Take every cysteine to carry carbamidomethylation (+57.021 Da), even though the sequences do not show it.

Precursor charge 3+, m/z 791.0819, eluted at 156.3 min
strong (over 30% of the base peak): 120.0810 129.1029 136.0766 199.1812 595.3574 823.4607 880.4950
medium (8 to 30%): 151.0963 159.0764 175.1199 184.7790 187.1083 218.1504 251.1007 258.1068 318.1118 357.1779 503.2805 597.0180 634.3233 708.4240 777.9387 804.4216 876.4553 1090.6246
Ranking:
1) RPDLIIDGPLQYDAAVMADVAK 90%
Calculated monoisotopic mass: 2370.2253 Da
Precursor mass error: -0.6 ppm
Bonds covered: 8 of 21
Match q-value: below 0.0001
From protein: Phosphate acetyltransferase (pta, B4EZE0)
Protein's organism: Proteus mirabilis
Residues whose order the peaks leave open: R1-I5, I6-D7, P9-L10, Q11-A14, A15-V16, A18-V20, A21-K22
Peak annotations:
y2	218.1504
y5	503.2805
y6	634.3233
y8	804.4216
b5	595.3574
b7	823.4607
b8	880.4950
b10	1090.6246
y1-H2O	129.1029
internal DAA	258.1068
internal MAD	318.1118
internal DAAV	357.1779
immonium Y	136.0766

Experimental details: Species in the dataset: Candida albicans and Proteus mirabilis HI4320. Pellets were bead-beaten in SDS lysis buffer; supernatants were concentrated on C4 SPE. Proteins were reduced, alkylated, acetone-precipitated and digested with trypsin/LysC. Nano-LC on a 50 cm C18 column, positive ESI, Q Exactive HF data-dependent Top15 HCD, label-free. Sample conditions: strain: HI4320; medium: KBM cell culture medium; treatment: none (unconditioned medium); time: 5 h. The peptides come from proteins digested with trypsin. MS instrument: Q Exactive HF.